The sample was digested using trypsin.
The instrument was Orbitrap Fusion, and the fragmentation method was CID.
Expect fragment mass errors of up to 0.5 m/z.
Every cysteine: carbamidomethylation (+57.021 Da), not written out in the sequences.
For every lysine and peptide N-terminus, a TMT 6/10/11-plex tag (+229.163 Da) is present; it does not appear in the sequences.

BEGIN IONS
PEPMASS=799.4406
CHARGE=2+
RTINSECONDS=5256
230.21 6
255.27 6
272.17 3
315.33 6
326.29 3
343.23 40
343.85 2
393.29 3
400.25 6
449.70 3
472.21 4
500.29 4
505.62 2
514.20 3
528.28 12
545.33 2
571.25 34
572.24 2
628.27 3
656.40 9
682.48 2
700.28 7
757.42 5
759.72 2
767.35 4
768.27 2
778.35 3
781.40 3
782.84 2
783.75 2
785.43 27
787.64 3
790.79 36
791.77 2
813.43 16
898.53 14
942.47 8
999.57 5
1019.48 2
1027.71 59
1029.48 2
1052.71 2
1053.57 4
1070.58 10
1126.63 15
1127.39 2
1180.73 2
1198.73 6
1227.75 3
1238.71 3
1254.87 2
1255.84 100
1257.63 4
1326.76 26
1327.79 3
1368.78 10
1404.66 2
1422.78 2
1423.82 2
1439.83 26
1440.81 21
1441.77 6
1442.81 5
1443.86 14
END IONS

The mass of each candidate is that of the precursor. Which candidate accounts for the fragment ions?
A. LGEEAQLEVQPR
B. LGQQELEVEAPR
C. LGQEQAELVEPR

B, i.e. LGQQELEVEAPR.

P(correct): 0.99
Ion assignments:
- 272.17: y2
- 315.33: a1
- 343.23: y3 or b1
- 400.25: b2
- 472.21: y4
- 500.29: a3
- 528.28: b3
- 571.25: y5
- 572.24: y5 13C
- 656.40: b4
- 682.48: y6-H2O
- 700.28: y6
- 757.42: a5
- 767.35: b5-H2O
- 785.43: b5
- 790.79: prec-H2O^2+
- 813.43: y7
- 898.53: b6
- 942.47: y8
- 999.57: a7
- 1027.71: b7
- 1053.57: y9-NH3
- 1070.58: y9
- 1126.63: b8
- 1180.73: y10-H2O
- 1198.73: y10
- 1227.75: a9
- 1255.84: y11 or b9
- 1326.76: b10
- 1327.79: b10 13C
- 1423.82: b11